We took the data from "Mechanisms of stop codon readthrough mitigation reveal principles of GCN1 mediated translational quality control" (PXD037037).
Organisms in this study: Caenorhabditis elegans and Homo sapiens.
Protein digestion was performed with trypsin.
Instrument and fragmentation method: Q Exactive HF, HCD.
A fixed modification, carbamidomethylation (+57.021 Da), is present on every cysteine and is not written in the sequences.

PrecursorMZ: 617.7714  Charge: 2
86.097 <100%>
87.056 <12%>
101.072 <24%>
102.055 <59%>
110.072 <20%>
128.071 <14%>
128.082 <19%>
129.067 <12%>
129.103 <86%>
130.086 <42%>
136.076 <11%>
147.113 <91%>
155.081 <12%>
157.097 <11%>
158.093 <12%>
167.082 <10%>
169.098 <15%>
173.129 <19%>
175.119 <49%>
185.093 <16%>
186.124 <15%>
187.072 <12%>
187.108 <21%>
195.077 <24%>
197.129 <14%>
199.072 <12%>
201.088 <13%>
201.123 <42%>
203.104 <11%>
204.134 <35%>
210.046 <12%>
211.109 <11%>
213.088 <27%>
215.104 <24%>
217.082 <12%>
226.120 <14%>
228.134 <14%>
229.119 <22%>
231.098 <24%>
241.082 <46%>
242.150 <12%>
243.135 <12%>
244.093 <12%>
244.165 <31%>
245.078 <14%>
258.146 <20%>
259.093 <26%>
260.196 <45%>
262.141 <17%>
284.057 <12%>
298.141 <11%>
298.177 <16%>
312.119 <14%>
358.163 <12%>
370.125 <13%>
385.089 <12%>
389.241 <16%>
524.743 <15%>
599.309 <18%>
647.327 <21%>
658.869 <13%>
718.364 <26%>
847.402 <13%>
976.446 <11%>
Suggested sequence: EEEEAEEELK (near certain)
Calculated mass: 1233.5249 Da | Matched intensity: 43% | Protein: PIN domain-containing protein (smg-6, Q9BL68) | Residues: 339-348 | Residues whose order the peaks leave open: none
Ion assignments:
mz,ion
147.113,y1
260.196,y2
389.241,y3
647.327,y5
718.364,y6
847.402,y7
976.446,y8
259.093,b2
129.103,y1-H2O
130.086,y1-NH3
241.082,b2-H2O
370.125,b3-H2O
102.055,a1
231.098,a2
86.097,immonium L/I